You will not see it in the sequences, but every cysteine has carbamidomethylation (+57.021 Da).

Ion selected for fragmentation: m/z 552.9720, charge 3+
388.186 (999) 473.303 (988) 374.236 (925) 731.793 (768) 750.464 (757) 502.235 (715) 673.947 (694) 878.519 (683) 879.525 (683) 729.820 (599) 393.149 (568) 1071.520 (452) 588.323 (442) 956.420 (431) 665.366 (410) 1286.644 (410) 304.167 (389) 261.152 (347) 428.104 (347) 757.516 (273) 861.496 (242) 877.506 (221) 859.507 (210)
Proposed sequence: KEFDIFQYLVLNK - 0.90
Modifications: none | Formula: C80H121N17O21 | Explained intensity: 28% | Bonds covered: 4 of 12 | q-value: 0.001 | Order not shown by the fragments: K1-F6, Q7-L9, N12-K13
Peak annotations:
b3-NH3	388.186
y4	473.303
y3	374.236
y2	261.152
y7	877.506

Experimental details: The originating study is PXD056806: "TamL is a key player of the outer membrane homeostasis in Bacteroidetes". Derived from Flavobacterium johnsoniae. Recorded for this sample: medium: CYE medium. Digestion protease: trypsin. The instrument was timsTOF Pro.